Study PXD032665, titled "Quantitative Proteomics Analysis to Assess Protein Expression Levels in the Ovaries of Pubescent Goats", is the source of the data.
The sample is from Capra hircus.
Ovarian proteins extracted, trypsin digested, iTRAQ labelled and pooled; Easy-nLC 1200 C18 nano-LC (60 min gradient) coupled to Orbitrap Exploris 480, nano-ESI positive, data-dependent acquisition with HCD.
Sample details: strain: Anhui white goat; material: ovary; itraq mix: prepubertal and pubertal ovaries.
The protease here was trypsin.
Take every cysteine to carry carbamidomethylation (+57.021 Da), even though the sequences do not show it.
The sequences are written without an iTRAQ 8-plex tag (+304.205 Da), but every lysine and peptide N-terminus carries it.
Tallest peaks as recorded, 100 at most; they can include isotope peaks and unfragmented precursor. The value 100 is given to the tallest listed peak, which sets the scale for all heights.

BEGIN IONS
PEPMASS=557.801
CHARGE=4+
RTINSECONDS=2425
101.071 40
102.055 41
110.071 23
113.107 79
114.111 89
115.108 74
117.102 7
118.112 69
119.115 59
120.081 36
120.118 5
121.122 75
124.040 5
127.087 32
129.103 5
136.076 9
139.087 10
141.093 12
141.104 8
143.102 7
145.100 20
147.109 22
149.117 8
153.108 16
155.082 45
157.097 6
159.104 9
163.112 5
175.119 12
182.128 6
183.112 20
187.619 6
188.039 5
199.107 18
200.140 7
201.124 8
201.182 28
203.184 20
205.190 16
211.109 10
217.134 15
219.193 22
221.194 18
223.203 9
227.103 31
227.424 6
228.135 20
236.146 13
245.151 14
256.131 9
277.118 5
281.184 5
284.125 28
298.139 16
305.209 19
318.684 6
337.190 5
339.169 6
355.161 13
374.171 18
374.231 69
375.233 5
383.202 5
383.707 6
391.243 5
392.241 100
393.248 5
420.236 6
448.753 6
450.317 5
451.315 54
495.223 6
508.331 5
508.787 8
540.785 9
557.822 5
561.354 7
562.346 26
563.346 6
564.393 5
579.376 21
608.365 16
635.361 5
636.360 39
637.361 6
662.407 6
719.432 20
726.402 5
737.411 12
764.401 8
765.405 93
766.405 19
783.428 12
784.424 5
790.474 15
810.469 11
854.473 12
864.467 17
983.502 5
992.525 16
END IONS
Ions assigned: 101.071 [imm Q] | 102.055 [imm E] | 113.107 [reporter] | 114.111 [reporter] | 115.108 [reporter] | 117.102 [reporter] | 118.112 [reporter] | 119.115 [reporter] | 120.118 [reporter] | 121.122 [reporter] | 298.139 [internal PEA] | 305.209 [tag ion] | 355.161 [internal GPEA] | 383.707 [y4-NH3(2+)] | 392.241 [b1] | 393.248 [b1 13C] | 451.315 [y1] | 540.785 [y7(2+)] | 562.346 [y2-NH3] | 563.346 [y2-NH3 13C] | 579.376 [y2] | 608.365 [a3] | 636.360 [b3] | 637.361 [b3 13C] | 662.407 [y3-CH4SO] | 719.432 [y4-CH4SO] | 726.402 [y3] | 737.411 [a4] | 765.405 [b4] | 766.405 [b4 13C] | 783.428 [y4] | 854.473 [y5] | 864.467 [b5] | 983.502 [y6] | 992.525 [b6]
Top hit: SPFEVQVGPEAGM[Oxidation]QK
P(correct): 0.99
Theoretical neutral mass: 2227.1768 Da
Intensity explained: 56%
Cleavages seen: 12 of 14
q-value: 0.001